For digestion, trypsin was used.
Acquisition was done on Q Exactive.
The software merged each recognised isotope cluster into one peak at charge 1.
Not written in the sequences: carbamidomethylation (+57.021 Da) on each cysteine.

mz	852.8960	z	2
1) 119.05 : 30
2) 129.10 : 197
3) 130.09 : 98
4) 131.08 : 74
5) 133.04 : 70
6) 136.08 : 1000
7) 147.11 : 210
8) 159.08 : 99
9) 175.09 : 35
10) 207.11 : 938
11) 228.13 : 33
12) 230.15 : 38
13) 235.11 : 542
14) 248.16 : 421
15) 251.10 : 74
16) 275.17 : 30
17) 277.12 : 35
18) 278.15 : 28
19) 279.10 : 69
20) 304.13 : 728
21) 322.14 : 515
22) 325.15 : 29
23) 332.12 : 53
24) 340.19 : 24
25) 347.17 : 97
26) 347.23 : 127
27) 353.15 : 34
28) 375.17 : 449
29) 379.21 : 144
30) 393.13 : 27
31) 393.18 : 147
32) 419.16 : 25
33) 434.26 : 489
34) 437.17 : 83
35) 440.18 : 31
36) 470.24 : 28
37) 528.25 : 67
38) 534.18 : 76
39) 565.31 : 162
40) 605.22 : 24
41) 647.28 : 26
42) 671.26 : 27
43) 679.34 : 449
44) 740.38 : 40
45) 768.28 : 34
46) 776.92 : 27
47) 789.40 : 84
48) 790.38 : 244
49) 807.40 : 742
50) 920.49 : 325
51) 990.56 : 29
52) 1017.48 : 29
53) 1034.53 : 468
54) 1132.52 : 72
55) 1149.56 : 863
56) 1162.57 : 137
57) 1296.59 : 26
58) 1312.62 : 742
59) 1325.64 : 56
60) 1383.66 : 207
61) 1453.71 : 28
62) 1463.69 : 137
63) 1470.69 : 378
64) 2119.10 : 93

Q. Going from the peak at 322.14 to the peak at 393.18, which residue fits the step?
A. Peak-to-peak difference 71.04; matches alanine (A), residue mass 71.04.

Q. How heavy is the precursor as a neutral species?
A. Neutral mass = 2 × (m/z − 1.00728) = 1703.777 Da.

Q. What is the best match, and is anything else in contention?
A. AYSAYDNIQNMSVTK
Confidence: 99%

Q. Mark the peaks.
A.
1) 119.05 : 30 ?
2) 129.10 : 197 y1-H2O
3) 130.09 : 98 y1-NH3
4) 131.08 : 74 int. SA-CO
5) 133.04 : 70 ?
6) 136.08 : 1000 immonium Y
7) 147.11 : 210 y1
8) 159.08 : 99 int. SA
9) 175.09 : 35 ?
10) 207.11 : 938 a2
11) 228.13 : 33 int. NI
12) 230.15 : 38 y2-H2O
13) 235.11 : 542 b2
14) 248.16 : 421 y2
15) 251.10 : 74 int. YS
16) 275.17 : 30 ?
17) 277.12 : 35 ?
18) 278.15 : 28 ?
19) 279.10 : 69 int. YD
20) 304.13 : 728 b3-H2O
21) 322.14 : 515 b3
22) 325.15 : 29 ?
23) 332.12 : 53 ?
24) 340.19 : 24 ?
25) 347.17 : 97 ?
26) 347.23 : 127 y3
27) 353.15 : 34 ?
28) 375.17 : 449 b4-H2O
29) 379.21 : 144 ?
30) 393.13 : 27 ?
31) 393.18 : 147 b4
32) 419.16 : 25 ?
33) 434.26 : 489 y4
34) 437.17 : 83 int. SAYD
35) 440.18 : 31 ?
36) 470.24 : 28 int. NIQN
37) 528.25 : 67 ?
38) 534.18 : 76 ?
39) 565.31 : 162 y5
40) 605.22 : 24 ?
41) 647.28 : 26 ?
42) 671.26 : 27 ?
43) 679.34 : 449 y6
44) 740.38 : 40 ?
45) 768.28 : 34 b7-NH3
46) 776.92 : 27 ?
47) 789.40 : 84 y7-H2O
48) 790.38 : 244 y7-NH3
49) 807.40 : 742 y7
50) 920.49 : 325 y8
51) 990.56 : 29 ?
52) 1017.48 : 29 ?
53) 1034.53 : 468 y9
54) 1132.52 : 72 y10-NH3
55) 1149.56 : 863 y10
56) 1162.57 : 137 ?
57) 1296.59 : 26 ?
58) 1312.62 : 742 y11
59) 1325.64 : 56 ?
60) 1383.66 : 207 y12
61) 1453.71 : 28 ?
62) 1463.69 : 137 ?
63) 1470.69 : 378 y13
64) 2119.10 : 93 ?

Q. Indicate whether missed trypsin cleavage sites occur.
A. No missed sites.